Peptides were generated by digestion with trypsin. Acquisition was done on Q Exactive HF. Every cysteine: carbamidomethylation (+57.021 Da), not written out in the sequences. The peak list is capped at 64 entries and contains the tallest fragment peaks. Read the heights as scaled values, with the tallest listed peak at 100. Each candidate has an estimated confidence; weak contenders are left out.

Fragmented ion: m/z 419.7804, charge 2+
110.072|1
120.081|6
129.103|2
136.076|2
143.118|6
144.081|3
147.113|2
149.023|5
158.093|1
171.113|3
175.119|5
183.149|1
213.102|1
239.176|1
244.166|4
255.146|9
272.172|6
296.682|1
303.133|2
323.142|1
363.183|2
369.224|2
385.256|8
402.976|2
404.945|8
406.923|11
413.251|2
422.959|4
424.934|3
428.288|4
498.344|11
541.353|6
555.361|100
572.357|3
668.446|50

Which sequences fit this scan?
GLLGLLPR, 95%

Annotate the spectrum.
- 175.119: y1 +R
- 272.172: y2 +P
- 385.256: y3 +L
- 498.344: y4 +L
- 555.361: y5 +G
- 668.446: y6 +L
- 171.113: b2 +GL
- 158.093: y1-NH3
- 255.146: y2-NH3
- 143.118: a2

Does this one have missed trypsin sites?
None.

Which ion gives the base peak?
The ion observed at m/z 555.361 is y5. It represents the last 5 residues (GLLPR), charge 1+.

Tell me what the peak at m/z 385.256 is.
The ion y3 accounts for m/z 385.256: the last 3 residues (LPR), charge 1+.

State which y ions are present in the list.
y1, y2, y3, y4, y5 and y6.